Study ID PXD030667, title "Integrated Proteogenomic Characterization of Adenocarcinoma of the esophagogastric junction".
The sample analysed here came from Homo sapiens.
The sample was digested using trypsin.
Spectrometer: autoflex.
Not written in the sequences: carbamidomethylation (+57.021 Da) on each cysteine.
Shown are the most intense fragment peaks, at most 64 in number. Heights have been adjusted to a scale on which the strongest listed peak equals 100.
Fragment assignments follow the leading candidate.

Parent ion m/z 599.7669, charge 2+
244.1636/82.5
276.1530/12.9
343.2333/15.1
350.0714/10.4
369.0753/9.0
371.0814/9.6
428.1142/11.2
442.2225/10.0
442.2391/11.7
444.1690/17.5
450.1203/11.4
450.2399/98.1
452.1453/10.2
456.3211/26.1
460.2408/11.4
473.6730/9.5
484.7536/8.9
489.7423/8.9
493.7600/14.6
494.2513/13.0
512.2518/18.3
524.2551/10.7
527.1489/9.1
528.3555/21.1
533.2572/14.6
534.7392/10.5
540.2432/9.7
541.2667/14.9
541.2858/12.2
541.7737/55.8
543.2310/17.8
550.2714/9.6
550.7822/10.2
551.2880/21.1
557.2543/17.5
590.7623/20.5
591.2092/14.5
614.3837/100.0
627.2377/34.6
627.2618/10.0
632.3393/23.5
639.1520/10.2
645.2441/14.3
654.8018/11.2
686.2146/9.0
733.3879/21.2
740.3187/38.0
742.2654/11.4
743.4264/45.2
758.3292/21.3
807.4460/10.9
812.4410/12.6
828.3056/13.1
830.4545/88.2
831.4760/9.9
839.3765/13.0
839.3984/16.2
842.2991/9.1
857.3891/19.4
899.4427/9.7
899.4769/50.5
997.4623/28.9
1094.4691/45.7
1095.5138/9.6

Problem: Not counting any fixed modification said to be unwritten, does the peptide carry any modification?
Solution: Yes, it has phosphorylation on S3.

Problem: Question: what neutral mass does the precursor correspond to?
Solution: It is 1197.519 Da, since (m/z − 1.00728) × 2 gives that value.

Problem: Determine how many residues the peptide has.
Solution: 11 residues in total.

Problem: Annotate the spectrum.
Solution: {"y2 +PK": 244.1636, "y3 +V": 343.2333, "y4 +I": 456.3211, "y6 +SA": 614.3837, "y7 +E": 743.4264, "y8 +S": 830.4545, "y9 +S(ph)": 997.4623, "b3 +NSS(ph)": 369.0753, "y8-H2O": 812.4410, "y9-H3PO4": 899.4769, "y9-H3PO4++": 450.2399, "y10-H3PO4++": 493.7600, "b7-H3PO4": 645.2441, "b8-H3PO4": 758.3292, "b9-H3PO4": 857.3891, "prec-H3PO4++": 550.7822, "prec-H2O++": 590.7623}

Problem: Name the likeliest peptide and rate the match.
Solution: NSS(ph)SESAIVPK
Est. probability: 85%
Other contenders: NS(ph)SSESAIVPK (5%)
Same sequence; the site is what is uncertain.